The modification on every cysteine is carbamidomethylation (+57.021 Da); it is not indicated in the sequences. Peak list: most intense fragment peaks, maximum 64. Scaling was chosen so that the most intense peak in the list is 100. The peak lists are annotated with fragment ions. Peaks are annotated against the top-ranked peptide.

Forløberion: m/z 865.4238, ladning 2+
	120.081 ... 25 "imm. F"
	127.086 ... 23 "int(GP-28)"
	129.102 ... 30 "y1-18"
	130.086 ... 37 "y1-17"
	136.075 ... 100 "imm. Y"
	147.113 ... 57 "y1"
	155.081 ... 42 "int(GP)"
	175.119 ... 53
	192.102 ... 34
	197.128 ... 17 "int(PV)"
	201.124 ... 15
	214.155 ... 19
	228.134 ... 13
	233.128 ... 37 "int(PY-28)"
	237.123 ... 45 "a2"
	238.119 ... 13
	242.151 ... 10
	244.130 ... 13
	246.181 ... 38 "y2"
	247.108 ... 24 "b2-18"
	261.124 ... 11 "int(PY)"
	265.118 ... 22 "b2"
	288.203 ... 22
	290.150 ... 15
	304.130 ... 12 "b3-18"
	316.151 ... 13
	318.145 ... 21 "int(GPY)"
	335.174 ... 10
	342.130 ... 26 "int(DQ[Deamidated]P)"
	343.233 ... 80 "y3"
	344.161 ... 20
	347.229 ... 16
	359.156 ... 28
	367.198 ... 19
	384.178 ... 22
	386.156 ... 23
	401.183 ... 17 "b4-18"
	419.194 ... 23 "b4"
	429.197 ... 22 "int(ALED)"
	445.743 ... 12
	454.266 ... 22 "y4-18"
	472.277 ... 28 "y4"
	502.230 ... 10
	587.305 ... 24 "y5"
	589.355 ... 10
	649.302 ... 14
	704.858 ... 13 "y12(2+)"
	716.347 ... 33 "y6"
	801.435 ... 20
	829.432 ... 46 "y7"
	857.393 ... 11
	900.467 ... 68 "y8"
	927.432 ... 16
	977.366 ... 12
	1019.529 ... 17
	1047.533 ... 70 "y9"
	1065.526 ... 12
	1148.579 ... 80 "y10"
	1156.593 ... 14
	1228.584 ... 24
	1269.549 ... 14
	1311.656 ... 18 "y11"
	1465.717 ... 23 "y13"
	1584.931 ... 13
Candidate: YTGPYTFALEDQ[Deamidated]PVK
Chance of being right: 0.99
Modified residues: deamidation on Q12; Theoretical neutral mass: 1728.8247 Da; Bond coverage: 13 of 14; Protein match: Desmoglein-3 (DSG3, P32926); Protein positions: 520-534; Taxon: Homo sapiens; Measured neutral mass: 1728.833 Da; Residues whose order the peaks leave open: Y1-T2

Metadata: The sample under study is from Homo sapiens. The protease here was trypsin. Acquired with HCD fragmentation.